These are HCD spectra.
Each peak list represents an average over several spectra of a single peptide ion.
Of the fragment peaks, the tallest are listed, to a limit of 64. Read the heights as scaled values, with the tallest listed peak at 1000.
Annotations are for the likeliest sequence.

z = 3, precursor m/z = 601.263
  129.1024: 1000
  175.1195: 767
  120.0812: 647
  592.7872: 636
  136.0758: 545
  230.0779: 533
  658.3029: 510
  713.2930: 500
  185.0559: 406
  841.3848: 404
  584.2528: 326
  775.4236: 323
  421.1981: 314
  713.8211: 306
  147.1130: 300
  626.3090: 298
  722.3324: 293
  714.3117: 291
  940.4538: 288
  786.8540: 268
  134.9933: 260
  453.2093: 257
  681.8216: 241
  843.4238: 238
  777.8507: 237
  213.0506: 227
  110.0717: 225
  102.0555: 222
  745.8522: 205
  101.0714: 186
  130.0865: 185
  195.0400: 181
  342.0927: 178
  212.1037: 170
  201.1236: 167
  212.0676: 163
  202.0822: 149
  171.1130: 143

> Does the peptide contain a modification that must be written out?
Yes, the peptide is modified: oxidation on M6.

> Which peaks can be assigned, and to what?
y1 +R = 175.1195, y3 +YD = 453.2093, y4 +M = 584.2528, y5 +E = 713.2930, y6 +K = 841.3848, y6^2 = 421.1981, y7 +V = 940.4538, y10^2 +DM[Oxidation]I = 658.3029, y11^2 +Q = 722.3324, y12^2 +E = 786.8540, b2 +DN = 230.0779, y10-CH4SO^2 = 626.3090, y11-NH3^2 = 713.8211, y12-H2O^2 = 777.8507, b2-H2O = 212.0676, b2-NH3 = 213.0506, b3-NH3 = 342.0927, a2 = 202.0822, imm Q = 101.0714, imm E = 102.0555, imm Y = 136.0758, y11-NH3^2 iso1 = 714.3117

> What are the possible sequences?
DNEQDM[Oxidation]IVKEMYDR
Posterior probability: 99%

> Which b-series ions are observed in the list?
b2.

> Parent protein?
LPS-assembly lipoprotein LptE (lptE, P0ADC1), residues 137 to 150.

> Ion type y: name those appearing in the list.
y1, y3, y4, y5, y6, y7, y10, y11 and y12.

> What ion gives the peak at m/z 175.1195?
The ion observed at m/z 175.1195 is y1. It represents the last residue (R), charge 1+.